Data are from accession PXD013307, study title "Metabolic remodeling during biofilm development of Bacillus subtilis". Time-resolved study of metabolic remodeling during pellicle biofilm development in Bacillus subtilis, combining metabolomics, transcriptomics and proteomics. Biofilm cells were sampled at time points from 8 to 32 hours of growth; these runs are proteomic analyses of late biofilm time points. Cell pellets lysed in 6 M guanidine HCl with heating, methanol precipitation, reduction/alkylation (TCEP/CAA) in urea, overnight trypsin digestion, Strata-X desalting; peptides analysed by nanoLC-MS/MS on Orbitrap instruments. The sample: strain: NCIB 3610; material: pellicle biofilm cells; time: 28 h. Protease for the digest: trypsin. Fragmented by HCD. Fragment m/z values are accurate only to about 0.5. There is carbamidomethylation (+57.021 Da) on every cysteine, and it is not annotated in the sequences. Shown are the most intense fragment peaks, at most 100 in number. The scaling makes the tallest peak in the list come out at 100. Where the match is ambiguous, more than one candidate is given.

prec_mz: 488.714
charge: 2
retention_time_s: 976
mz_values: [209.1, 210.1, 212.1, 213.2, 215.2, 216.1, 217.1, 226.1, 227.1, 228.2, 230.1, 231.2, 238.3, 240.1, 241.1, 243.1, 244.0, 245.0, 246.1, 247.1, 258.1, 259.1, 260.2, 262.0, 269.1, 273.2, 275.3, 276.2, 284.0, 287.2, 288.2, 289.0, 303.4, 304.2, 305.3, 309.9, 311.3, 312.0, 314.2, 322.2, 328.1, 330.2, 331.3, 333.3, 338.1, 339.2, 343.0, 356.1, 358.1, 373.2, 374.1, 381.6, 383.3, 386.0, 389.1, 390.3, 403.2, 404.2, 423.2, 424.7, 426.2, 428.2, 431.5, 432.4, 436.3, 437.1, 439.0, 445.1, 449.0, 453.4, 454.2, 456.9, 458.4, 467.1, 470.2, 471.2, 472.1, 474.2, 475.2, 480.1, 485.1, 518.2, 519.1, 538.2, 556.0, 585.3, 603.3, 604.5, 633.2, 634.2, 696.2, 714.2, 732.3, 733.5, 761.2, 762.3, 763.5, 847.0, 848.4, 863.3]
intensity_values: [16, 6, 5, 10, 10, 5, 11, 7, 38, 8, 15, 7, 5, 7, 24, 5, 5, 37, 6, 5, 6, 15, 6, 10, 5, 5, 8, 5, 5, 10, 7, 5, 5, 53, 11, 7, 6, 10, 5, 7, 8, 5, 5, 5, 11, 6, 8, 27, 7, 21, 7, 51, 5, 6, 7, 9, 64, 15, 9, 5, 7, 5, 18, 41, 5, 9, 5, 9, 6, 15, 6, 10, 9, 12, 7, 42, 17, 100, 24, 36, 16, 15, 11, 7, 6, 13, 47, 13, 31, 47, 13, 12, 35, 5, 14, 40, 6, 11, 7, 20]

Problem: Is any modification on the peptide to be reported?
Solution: No, none to report.

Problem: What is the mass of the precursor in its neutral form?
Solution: Computed: 975.413 Da. Method: (m/z − 1.00728) × 2.

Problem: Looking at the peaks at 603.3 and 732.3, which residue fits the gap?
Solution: Gap 129.0: glutamate (E), residue mass 129.0.

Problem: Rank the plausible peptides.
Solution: EDEEAVER (very high, 99%)

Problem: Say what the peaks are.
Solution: 217.1 a2 | 227.1 b2-H2O | 245.0 b2 | 304.2 y2 | 356.1 b3-H2O | 374.1 b3 | 403.2 y3 | 404.2 y3+i | 474.2 y4 | 475.2 y4+i | 480.1 prec-H2O^2 | 485.1 b4-H2O | 585.3 y5-H2O | 603.3 y5 | 732.3 y6 | 733.5 y6+i

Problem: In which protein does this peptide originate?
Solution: Probable siderophore transport system ATP-binding protein YusV (yusV, O32188), residues 117 to 124.

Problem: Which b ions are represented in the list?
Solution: b2 and b3.

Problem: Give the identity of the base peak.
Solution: The m/z 474.2 peak is y4, meaning the last 4 residues (AVER), charge 1+.